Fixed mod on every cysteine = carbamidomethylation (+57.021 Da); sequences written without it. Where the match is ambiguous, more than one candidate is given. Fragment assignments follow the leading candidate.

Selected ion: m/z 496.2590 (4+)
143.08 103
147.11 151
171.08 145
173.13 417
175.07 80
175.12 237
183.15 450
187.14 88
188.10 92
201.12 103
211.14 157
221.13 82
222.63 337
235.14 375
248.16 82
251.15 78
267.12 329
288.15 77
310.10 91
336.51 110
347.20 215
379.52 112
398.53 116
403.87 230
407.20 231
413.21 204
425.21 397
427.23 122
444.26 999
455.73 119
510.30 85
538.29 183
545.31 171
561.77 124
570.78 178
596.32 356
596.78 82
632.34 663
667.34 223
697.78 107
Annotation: 175.12 y1, 347.20 y3, 444.26 y4, 222.63 y4(2+), 545.31 y5, 632.34 y6, 288.15 b2, 425.21 b3, 538.29 b4, 667.34 b5, 455.73 b7(2+), 570.78 b9(2+), 413.21 b10(3+), 427.23 y4-NH3, 407.20 b3-H2O, 561.77 b9-H2O(2+), 510.30 a4, 173.13 int(LS-CO), 183.15 int(PL-CO), 201.12 int(LS), 211.14 int(PL), 251.15 int(HI)
Match: RMHIEKDETPLSTPTAR
Confidence in the match: very strong
Modifications: none
Precursor mass error: +0.9 ppm
Intensity explained: 68%
Backbone bonds with an ion: 12 of 16
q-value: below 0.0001
Taxon: Homo sapiens

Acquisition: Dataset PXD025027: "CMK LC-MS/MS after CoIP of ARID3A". Organism of origin: Homo sapiens. Digestion protease: trypsin. Instrument: Q Exactive HF, HCD.